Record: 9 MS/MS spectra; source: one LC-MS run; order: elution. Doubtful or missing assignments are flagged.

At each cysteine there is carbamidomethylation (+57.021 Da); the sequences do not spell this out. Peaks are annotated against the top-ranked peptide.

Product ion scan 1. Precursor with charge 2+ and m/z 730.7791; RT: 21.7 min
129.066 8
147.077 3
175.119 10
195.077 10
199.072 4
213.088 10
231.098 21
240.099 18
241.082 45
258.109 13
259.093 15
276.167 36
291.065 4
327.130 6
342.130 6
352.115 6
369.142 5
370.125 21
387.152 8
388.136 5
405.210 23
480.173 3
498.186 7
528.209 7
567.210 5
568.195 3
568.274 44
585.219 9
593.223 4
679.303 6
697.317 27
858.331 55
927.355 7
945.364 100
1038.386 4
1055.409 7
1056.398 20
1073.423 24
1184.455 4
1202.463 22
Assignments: 175.119 (y1); 276.167 (y2); 405.210 (y3); 568.274 (y4); 697.317 (y5); 1073.423 (y8); 1202.463 (y9); 259.093 (b2); 388.136 (b3); 679.303 (y5-H2O); 927.355 (y7-NH3); 1055.409 (y8-H2O); 1056.398 (y8-NH3); 528.209 (y8-H2O++); 1184.455 (y9-H2O); 593.223 (y9-NH3++); 241.082 (b2-H2O); 370.125 (b3-H2O); 231.098 (a2)
Likeliest peptide: EEEQ[Deamidated]SCEYETR [very high]

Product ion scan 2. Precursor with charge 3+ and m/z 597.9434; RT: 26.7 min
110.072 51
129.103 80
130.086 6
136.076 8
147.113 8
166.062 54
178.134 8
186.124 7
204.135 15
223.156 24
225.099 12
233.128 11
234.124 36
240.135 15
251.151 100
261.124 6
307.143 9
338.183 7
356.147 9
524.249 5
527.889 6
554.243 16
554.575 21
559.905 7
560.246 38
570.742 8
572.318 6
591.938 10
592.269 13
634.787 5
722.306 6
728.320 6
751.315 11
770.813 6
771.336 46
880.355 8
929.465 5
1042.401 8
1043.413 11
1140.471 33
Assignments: 147.113 (y1); 204.135 (y2); 570.742 (y9++); 634.787 (y10++); 771.336 (y13++); 251.151 (b2); 338.183 (b3); 524.249 (b5); 129.103 (y1-H2O); 130.086 (y1-NH3); 186.124 (y2-H2O); 223.156 (a2); 591.938 (prec-H2O+++); 592.269 (prec-NH3+++); 225.099 (int HS); 233.128 (int PY-CO); 261.124 (int PY); 110.072 (imm. H); 136.076 (imm. Y)
Likeliest peptide: IHSGEKPYACRECGK [moderate]

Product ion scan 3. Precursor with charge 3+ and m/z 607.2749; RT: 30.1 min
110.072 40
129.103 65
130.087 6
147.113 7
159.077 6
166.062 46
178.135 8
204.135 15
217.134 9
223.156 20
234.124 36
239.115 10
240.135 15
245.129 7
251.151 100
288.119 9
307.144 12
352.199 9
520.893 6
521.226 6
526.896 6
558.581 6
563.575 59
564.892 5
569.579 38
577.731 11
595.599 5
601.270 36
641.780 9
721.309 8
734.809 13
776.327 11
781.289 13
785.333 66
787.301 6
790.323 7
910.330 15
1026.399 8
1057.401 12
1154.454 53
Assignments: 147.113 (y1); 204.135 (y2); 129.103 (y1-H2O); 130.087 (y1-NH3); 601.270 (prec-H2O+++); 110.072 (imm. H)
Likeliest peptide: [Acetyl]-AHTGEKPFECKECGK [very low]; or SHNGDKHYVCKECGK with an M+1 precursor [very low]
The fragments do not clearly separate these candidates.

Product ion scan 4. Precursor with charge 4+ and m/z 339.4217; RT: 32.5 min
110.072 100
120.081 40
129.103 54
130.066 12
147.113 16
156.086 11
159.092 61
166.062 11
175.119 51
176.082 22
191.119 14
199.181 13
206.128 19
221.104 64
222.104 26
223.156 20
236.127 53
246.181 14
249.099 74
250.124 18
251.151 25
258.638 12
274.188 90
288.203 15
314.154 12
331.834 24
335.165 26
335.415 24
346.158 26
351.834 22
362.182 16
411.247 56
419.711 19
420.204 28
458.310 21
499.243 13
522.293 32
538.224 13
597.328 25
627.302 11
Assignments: 175.119 (y1); 274.188 (y2); 411.247 (y3); 206.128 (y3++); 597.328 (y4); 331.834 (y7+++); 249.099 (b2); 362.182 (b3); 499.243 (b4); 250.124 (b4++); 627.302 (b5); 314.154 (b5++); 420.204 (y6-NH3++); 221.104 (a2); 335.165 (prec-NH3++++); 223.156 (int HL-CO); 251.151 (int HL); 110.072 (imm. H); 159.092 (imm. W); 335.415 (prec-NH3++++ 13C)
Likeliest peptide: [Gln->pyro-Glu]-QHLHQMWHVR [very high]

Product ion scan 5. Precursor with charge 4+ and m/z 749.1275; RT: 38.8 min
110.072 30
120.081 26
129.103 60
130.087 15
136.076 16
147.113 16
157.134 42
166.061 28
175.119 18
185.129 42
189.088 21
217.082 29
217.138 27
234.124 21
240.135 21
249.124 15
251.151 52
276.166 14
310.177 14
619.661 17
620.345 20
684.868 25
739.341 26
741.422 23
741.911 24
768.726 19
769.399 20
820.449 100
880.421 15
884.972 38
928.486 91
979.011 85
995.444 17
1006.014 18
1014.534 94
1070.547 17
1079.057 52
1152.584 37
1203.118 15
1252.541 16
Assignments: 175.119 (y1); 620.345 (y10++); 684.868 (y11++); 820.449 (y14++); 884.972 (y15++); 928.486 (y16++); 979.011 (y17++); 1014.534 (y18++); 1079.057 (y19++); 1152.584 (y20++); 768.726 (y20+++); 1203.118 (y21++); 185.129 (b2); 1006.014 (y18-NH3++); 1070.547 (y19-NH3++); 157.134 (a2); 189.088 (int TS); 217.082 (int TD); 249.124 (int TF); 120.081 (imm. F)
Likeliest peptide: LATDTSTFEATSEGTLELQQRNPKAER [very high]

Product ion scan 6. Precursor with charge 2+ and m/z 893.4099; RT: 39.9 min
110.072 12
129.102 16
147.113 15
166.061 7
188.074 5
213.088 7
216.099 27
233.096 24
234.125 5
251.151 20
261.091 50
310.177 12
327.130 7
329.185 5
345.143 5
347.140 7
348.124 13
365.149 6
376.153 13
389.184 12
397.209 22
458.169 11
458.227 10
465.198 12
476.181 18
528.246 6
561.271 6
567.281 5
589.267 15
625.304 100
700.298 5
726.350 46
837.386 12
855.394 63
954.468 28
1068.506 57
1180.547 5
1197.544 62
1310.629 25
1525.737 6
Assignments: 147.113 (y1); 310.177 (y2); 397.209 (y3); 528.246 (y4); 625.304 (y5); 726.350 (y6); 855.394 (y7); 954.468 (y8); 1068.506 (y9); 1197.544 (y10); 1310.629 (y11); 1525.737 (y13); 261.091 (b2); 348.124 (b3); 476.181 (b4); 589.267 (b5); 129.102 (y1-H2O); 837.386 (y7-H2O); 458.169 (b4-H2O); 700.298 (b6-H2O); 233.096 (a2); 561.271 (a5); 216.099 (int SQ); 327.130 (int ESQ-H2O); 329.185 (int SQL); 345.143 (int ESQ); 458.227 (int ESQL)
Likeliest peptide: MESQLENVETPMSYK [very high]

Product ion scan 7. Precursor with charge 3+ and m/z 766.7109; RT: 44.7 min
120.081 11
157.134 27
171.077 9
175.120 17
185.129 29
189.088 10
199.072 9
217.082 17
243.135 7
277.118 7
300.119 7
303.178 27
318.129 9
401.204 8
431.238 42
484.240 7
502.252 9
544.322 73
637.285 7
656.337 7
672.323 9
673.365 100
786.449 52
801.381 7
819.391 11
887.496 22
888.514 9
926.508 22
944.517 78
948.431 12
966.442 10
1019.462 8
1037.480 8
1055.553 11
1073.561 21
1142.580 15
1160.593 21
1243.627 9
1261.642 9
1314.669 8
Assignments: 175.120 (y1); 303.178 (y2); 431.238 (y3); 544.322 (y4); 673.365 (y5); 786.449 (y6); 887.496 (y7); 944.517 (y8); 1073.561 (y9); 1160.593 (y10); 1261.642 (y11); 185.129 (b2); 401.204 (b4); 502.252 (b5); 966.442 (b9); 1037.480 (b10); 656.337 (y5-NH3); 926.508 (y8-H2O); 1055.553 (y9-H2O); 1142.580 (y10-H2O); 1243.627 (y11-H2O); 1314.669 (y12-H2O); 484.240 (b5-H2O); 672.323 (b7-H2O); 819.391 (b8-H2O); 948.431 (b9-H2O); 1019.462 (b10-H2O); 157.134 (a2); 171.077 (int TS-H2O); 189.088 (int TS); 199.072 (int TD-H2O); 217.082 (int TD); 243.135 (int LE); 277.118 (int FE); 300.119 (int TDT-H2O); 318.129 (int TDT); 120.081 (imm. F)
Likeliest peptide: LATDTSTFEATSEGTLELQQR [very high]

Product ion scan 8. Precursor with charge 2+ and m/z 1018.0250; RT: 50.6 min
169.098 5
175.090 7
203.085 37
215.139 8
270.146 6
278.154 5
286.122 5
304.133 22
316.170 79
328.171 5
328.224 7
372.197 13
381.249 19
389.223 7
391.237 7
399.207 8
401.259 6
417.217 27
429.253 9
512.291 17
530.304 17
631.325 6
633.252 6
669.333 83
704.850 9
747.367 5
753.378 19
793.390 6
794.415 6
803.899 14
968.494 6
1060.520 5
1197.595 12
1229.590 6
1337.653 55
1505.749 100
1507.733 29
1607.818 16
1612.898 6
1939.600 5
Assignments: 278.154 (y2); 391.237 (y3); 794.415 (y6); 968.494 (y8); 1337.653 (y12); 669.333 (y12++); 704.850 (y13++); 1505.749 (y14); 753.378 (y14++); 803.899 (y15++); 203.085 (b2); 316.170 (b3); 429.253 (b4); 530.304 (b5); 512.291 (b5-H2O); 175.090 (a2); 401.259 (a4); 169.098 (int PA); 215.139 (int LT); 270.146 (int TPA); 328.224 (int LLT); 389.223 (int FQL)
Likeliest peptide: MALLTPAPGSQSSQFQLMK [very high]

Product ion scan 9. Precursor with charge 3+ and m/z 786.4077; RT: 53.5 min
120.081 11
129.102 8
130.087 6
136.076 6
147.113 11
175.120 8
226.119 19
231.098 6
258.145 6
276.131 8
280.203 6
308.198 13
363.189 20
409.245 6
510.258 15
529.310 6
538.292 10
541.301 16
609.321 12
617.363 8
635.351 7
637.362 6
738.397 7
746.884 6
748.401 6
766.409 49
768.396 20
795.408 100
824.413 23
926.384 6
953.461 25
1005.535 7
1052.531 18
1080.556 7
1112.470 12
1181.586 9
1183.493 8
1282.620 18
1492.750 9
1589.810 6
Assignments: 147.113 (y1); 363.189 (y3); 510.258 (y4); 609.321 (y5); 824.413 (y7); 953.461 (y8); 1052.531 (y9); 1181.586 (y10); 1282.620 (y11); 1492.750 (y13); 746.884 (y13++); 1589.810 (y14); 795.408 (y14++); 768.396 (b7); 538.292 (b10++); 129.102 (y1-H2O); 130.087 (y1-NH3); 258.145 (a2); 226.119 (int PQ); 231.098 (int TE); 308.198 (int PPI); 409.245 (int PPIT); 637.362 (int PPITEV); 120.081 (imm. F)
Likeliest peptide: [Acetyl]-DKGSLPQPPITEVESQVFSEK [very high]

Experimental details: The material is from Homo sapiens. Protease for the digest: trypsin. Fragmented by HCD.